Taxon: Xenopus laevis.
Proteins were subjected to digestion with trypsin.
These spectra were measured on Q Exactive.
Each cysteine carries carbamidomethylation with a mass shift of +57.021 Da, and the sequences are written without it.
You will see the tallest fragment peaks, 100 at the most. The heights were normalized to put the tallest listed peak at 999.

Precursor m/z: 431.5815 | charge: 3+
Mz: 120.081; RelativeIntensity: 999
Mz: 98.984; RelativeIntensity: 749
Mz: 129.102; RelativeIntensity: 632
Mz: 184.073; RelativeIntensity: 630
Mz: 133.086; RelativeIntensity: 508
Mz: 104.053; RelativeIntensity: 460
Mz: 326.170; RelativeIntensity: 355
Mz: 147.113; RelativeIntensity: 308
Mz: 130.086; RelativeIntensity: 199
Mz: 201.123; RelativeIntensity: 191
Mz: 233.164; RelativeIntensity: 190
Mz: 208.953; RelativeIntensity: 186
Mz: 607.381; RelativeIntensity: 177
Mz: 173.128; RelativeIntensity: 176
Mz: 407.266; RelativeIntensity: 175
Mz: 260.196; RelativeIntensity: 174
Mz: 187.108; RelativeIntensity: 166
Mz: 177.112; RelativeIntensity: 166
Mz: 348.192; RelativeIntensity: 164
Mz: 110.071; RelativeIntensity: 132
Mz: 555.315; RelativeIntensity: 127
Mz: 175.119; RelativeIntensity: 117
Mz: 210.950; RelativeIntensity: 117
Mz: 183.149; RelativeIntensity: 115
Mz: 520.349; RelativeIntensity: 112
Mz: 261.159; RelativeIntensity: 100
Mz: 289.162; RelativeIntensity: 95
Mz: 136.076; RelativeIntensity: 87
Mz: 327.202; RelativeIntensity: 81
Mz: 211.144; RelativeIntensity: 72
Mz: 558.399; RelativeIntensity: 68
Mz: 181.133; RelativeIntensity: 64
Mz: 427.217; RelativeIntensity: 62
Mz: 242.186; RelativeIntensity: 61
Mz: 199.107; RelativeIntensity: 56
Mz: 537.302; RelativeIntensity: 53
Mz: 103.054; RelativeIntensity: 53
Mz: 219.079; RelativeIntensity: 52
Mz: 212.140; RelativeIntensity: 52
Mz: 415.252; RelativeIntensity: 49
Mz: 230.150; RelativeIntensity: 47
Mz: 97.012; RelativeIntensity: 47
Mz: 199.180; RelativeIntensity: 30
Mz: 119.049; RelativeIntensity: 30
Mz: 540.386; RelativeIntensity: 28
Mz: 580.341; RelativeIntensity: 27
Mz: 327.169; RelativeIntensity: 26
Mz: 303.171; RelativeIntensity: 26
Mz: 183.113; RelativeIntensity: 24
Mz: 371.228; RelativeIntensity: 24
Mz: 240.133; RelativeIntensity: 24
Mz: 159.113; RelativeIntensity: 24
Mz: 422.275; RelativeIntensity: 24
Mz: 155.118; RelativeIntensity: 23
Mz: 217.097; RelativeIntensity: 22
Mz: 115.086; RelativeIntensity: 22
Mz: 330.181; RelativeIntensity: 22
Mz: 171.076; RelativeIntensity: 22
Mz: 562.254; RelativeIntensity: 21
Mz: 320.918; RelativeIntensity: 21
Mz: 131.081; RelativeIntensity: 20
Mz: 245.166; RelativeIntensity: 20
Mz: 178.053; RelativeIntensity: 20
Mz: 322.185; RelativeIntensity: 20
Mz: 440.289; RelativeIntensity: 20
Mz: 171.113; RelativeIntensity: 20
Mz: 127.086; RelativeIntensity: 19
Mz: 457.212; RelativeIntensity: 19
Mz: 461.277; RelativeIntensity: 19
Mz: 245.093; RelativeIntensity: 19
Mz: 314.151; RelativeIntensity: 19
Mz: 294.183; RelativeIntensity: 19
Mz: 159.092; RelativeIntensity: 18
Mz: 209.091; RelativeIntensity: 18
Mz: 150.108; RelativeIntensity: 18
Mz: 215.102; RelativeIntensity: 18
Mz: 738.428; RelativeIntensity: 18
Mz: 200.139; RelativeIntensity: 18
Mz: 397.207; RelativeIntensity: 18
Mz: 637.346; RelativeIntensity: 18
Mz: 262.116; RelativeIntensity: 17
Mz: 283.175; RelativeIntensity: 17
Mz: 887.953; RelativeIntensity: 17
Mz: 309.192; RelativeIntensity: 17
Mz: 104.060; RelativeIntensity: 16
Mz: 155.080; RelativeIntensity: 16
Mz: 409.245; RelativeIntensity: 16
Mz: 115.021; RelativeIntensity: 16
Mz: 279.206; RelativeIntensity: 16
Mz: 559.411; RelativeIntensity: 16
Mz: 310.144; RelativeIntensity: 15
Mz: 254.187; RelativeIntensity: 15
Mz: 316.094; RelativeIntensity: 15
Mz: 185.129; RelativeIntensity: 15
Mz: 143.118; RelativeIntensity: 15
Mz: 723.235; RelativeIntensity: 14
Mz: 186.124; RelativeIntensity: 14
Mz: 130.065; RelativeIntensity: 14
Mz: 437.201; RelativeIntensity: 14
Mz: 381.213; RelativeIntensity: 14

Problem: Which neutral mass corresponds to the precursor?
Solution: The expression (m/z − 1.00728) × 3 evaluates to 1291.723 Da.

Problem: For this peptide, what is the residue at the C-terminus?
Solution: Lysine, K.

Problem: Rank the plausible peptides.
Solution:
#1 KTPLDMSLFLK (almost certain, 99%)

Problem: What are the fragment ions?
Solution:
Imm-M	104.053
Imm-F	120.081
y1-H2O	129.102
y1-NH3	130.086
y1	147.113
b2-H2O	212.140
b2	230.150
y2-H2O	242.186
y2	260.196
b3-H2O	309.192
int. PLD	326.170
b3	327.202
int. SLF-H2O	330.181
int. SLF	348.192
y3	407.266
b4-H2O	422.275
int. TPLD	427.217
b4	440.289
int. PLDM	457.212
int. SLFL	461.277
y4	520.349
b5-H2O	537.302
b5	555.315
y5	607.381
y6	738.428

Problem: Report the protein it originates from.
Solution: Unconventional myosin-Va (Myo5, K4JEU1), residues 1149 to 1159 (not unique: other genes encoding it, 4).